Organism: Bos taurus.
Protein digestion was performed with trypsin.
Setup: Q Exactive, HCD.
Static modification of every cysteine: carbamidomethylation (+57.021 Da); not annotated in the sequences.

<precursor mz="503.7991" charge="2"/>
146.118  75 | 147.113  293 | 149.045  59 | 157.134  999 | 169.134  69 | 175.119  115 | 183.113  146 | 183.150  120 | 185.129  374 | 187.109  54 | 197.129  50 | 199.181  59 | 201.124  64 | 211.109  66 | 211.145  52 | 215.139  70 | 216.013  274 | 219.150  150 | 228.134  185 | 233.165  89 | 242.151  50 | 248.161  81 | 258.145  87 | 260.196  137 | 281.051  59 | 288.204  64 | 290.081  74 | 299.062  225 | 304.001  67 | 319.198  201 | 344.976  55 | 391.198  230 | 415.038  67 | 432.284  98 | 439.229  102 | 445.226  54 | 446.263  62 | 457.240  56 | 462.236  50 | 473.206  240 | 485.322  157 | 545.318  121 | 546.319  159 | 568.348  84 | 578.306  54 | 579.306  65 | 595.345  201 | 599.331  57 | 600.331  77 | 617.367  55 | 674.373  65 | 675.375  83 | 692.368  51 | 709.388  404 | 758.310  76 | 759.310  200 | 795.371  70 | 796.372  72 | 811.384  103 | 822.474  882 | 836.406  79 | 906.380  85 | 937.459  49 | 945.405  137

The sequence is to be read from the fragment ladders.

The precursor has m/z 503.7991 and charge 2+, which gives a neutral mass of 1005.584 Da.

Series: y; read from: C-terminus; start: water plus a proton (19.018):
y1 147.113: +128.095 = K
y2 248.161: +101.048 = T
y3 319.198: +71.037 = A
y4 432.284: +113.086 = L/I
y5 595.345: +163.061 = Y
y6 709.388: +114.043 = N
y7 822.474: +113.086 = L/I
Step from the last y ion to MH+: 184.12 = a gap that could be A + L/I

Partial sequence: [gap 184.12]LNYLATK. L = Leu or Ile.

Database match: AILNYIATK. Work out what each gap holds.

184.12 Da is AI, whose residues add up to 184.121.
Total: 1005.586 Da calculated, 1005.584 Da from the precursor.

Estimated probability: 0.99
Peak annotations: 147.113 is y(1); 157.134 is a(2); 185.129 is b(2); 228.134 is internal-LN; 248.161 is y(2); 319.198 is y(3); 391.198 is internal-LNY; 432.284 is y(4); 462.236 is internal-NYIA; 595.345 is y(5); 692.368 is y(6)-17; 709.388 is y(6); 822.474 is y(7)